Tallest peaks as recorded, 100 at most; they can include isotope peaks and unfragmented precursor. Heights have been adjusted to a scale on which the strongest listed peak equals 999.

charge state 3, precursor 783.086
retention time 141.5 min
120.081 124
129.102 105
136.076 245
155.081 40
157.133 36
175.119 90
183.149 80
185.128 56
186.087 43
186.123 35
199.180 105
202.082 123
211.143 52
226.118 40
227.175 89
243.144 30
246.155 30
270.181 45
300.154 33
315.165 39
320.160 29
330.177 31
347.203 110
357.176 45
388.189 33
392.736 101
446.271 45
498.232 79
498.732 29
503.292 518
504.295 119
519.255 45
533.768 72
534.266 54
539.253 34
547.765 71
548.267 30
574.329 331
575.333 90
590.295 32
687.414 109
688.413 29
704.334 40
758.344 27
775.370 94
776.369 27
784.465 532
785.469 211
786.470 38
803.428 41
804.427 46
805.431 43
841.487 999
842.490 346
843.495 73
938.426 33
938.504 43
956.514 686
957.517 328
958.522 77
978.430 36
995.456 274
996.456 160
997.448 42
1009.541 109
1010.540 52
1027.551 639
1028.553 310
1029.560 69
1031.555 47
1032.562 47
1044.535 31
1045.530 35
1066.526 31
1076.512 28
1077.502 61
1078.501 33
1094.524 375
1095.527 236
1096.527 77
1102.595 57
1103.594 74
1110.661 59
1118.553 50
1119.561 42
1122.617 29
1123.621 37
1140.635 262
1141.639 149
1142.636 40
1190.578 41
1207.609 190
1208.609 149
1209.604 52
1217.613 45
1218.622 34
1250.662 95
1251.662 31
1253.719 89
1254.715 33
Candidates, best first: no confident match

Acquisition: Digestion was done with trypsin.